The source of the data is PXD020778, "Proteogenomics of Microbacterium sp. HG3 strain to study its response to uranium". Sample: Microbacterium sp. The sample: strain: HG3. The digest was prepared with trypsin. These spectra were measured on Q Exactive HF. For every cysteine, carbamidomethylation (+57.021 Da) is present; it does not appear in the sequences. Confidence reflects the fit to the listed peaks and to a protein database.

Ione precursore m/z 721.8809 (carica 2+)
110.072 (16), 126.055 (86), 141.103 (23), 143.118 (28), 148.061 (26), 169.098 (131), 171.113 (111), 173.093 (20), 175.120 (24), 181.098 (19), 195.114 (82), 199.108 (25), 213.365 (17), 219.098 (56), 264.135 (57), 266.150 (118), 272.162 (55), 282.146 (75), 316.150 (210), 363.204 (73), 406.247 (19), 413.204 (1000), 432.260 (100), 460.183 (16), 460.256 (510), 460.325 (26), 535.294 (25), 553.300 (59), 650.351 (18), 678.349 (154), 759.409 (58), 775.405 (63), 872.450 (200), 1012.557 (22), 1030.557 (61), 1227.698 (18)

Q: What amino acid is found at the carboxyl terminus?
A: That is glutamate (E).

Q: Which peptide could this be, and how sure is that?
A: VATPTTPPPPAPPAE
Est. probability: 99%
Alternative assignments: n/a

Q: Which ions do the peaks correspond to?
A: 148.06 (y1) | 219.10 (y2) | 316.15 (y3) | 413.20 (y4) | 678.35 (y7) | 775.41 (y8) | 872.45 (y9) | 171.11 (b2) | 272.16 (b3) | 1030.56 (b11) | 553.30 (b6-H2O) | 650.35 (b7-H2O) | 1012.56 (b11-H2O) | 143.12 (a2) | 141.10 (PA-CO internal) | 169.10 (PA internal) | 173.09 (AT internal) | 181.10 (TP-H2O internal) | 195.11 (PP internal) | 199.11 (TP internal) | 266.15 (PPA internal) | 363.20 (PPPA internal) | 460.26 (PPPPA internal)

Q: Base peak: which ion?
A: Ion: y4. m/z: 413.204. Corresponds to the last 4 residues (PPAE), charge 1+.

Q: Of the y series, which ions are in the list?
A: y1, y2, y3, y4, y7, y8 and y9.